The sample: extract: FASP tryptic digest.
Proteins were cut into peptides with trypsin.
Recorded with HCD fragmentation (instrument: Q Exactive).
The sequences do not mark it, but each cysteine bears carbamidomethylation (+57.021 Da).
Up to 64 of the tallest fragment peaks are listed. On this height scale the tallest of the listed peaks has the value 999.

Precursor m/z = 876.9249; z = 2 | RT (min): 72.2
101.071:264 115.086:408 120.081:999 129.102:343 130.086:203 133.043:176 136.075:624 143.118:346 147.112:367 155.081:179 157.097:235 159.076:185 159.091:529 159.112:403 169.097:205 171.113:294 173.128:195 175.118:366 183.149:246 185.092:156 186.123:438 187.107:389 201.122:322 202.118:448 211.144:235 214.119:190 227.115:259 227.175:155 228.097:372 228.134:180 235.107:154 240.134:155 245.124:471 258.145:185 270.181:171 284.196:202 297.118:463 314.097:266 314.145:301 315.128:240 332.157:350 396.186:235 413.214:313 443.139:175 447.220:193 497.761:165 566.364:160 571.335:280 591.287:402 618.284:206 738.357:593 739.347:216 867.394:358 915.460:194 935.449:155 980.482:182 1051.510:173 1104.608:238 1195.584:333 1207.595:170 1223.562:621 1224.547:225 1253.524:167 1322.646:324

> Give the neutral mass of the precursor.
The calculation (m/z − 1.00728) × 2 returns 1751.835 Da.

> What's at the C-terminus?
Lysine, symbol K.

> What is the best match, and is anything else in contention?
SR(cit)SVVGDALEFGNSWK (probable, 90%)

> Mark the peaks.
{"120.081": "immonium F", "129.102": "y1-H2O+", "130.086": "y1-NH3+", "147.112": "y1+", "159.091": "immonium W", "227.115": "b2-H2O+", "228.097": "b2-NH3+", "245.124": "b2+", "314.145": "b3-H2O+", "315.128": "b3-NH3+", "332.157": "b3+", "413.214": "b4-H2O+", "447.220": "internal LEFG", "591.287": "y5+", "738.357": "y6+", "867.394": "y7+", "980.482": "y8+", "1051.510": "y9+", "1223.562": "y11+", "1322.646": "y12+"}

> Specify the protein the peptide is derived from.
Mucin-5B (MUC5B, Q9HC84, Homo sapiens), residues 1041 to 1056.

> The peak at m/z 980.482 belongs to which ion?
The peak at m/z 980.482 is the ion y8+, which here means the last 8 residues (LEFGNSWK), charge 1+.

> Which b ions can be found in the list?
b2 and b3.

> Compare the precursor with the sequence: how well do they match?
Against the calculated m/z of 876.9312, the error is -7.2 ppm.